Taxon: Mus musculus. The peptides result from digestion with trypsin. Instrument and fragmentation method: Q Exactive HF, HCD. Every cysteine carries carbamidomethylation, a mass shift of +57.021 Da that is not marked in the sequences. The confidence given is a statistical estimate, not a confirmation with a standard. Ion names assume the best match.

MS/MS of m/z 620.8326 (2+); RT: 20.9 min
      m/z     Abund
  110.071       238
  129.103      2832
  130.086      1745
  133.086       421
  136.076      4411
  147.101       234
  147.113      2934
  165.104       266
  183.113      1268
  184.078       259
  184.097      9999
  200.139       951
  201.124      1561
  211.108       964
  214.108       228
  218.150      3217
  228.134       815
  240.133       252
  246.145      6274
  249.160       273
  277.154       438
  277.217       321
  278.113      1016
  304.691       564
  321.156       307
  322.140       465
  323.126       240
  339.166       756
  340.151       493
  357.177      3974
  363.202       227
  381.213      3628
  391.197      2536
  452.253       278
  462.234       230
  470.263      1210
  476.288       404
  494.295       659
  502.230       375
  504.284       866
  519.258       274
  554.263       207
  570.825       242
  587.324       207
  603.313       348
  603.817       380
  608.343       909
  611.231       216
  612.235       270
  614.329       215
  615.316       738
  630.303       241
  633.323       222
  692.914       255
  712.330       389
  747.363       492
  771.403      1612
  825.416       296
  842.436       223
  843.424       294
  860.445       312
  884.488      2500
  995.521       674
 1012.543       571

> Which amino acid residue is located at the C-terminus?
Lysine (K).

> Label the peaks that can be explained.
y1 147.11; y2 218.15; y3 381.21; y4 494.30; y5 608.34; y6 771.40; y7 884.49; y8 1012.54; b2 357.18; b3 470.26; b4 633.32; b5 747.36; b6 860.45; y1-H2O 129.10; y1-NH3 130.09; y2-H2O 200.14; y3-H2O 363.20; y4-H2O 476.29; y8-NH3 995.52; b2-H2O 339.17; b2-NH3 340.15; b3-H2O 452.25; b4-H2O 615.32; b6-H2O 842.44; b6-NH3 843.42; a1 201.12; internal NI 228.13; internal LY-CO 249.16; internal LY 277.15; internal YN 278.11; internal LYN 391.20; internal NIYA 462.23; internal LYNI 504.28; internal QLYN 519.26; internal YNIY 554.26; immonium Y 136.08

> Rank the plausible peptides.
K[Succinyl]QLYNIYAK
Certainty: 0.99

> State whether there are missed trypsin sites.
The peptide contains none.

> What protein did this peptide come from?
ATP-dependent Clp protease proteolytic subunit, mitochondrial (Clpp, O88696), residues 199 to 207.

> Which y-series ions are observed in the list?
y1, y2, y3, y4, y5, y6, y7 and y8.

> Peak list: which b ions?
b2, b3, b4, b5 and b6.